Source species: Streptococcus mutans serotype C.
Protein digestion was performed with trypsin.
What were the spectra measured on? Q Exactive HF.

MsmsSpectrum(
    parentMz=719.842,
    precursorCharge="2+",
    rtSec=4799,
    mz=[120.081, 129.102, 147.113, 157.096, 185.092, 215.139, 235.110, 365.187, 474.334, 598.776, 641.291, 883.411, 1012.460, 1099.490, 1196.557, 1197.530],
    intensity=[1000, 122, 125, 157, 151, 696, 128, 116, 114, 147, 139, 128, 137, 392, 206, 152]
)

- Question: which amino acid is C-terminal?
  It is lysine (K).

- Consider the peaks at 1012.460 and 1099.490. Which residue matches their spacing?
  Here the gap is 87.030, a match for serine (S) with its residue mass of 87.032.

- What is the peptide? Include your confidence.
  EIPSEELFEMSK
Certainty: 0.99

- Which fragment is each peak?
    120.08 imm F
  129.10 y(1)-H2O
  147.11 y(1)
  157.10 PS-CO internal
  185.09 PS internal
  215.14 a(2)
  365.19 y(3)
  598.78 y(10)^2
  641.29 y(5)
  883.41 y(7)
  1012.46 y(8)
  1099.49 y(9)
  1196.56 y(10)